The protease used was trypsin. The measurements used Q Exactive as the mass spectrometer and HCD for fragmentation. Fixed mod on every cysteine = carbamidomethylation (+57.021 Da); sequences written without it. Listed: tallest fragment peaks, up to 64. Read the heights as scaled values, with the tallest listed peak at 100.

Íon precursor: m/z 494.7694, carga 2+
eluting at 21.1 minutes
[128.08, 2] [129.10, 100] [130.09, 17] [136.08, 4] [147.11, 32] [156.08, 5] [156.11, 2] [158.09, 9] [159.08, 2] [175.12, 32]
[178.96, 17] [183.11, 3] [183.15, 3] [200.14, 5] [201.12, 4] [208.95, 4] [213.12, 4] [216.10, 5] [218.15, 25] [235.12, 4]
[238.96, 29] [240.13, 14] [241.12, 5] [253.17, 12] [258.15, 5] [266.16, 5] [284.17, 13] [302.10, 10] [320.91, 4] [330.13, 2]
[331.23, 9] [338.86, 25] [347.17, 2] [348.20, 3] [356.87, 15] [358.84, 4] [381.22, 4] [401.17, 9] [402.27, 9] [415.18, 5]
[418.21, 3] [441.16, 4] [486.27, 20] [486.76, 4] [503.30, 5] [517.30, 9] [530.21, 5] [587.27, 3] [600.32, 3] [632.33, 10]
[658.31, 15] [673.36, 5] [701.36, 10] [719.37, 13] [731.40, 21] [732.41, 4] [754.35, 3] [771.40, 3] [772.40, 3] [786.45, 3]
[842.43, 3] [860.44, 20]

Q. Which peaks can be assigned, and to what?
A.
- 147.11: y1
- 218.15: y2
- 331.23: y3
- 402.27: y4
- 517.30: y5
- 632.33: y6
- 731.40: y7
- 860.44: y8
- 258.15: b2
- 587.27: b5
- 658.31: b6
- 842.43: b8
- 129.10: y1-H2O
- 130.09: y1-NH3
- 200.14: y2-H2O
- 201.12: y2-NH3
- 240.13: b2-H2O
- 241.12: b2-NH3
- 754.35: b7-NH3
- 302.10: internal DDA
- 401.17: internal VDDA
- 415.18: internal DDAI

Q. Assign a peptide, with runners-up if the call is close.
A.
1) KEVDDAIAK (0.99)

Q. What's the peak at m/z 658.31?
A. m/z 658.31 is labelled b6, which refers to the first 6 residues (KEVDDA), charge 1+.

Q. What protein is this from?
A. Pyruvate dehydrogenase E1 component subunit alpha-1, mitochondrial (E1 ALPHA, P52901), residues 343 to 351 (other genes whose proteins hold it: 2).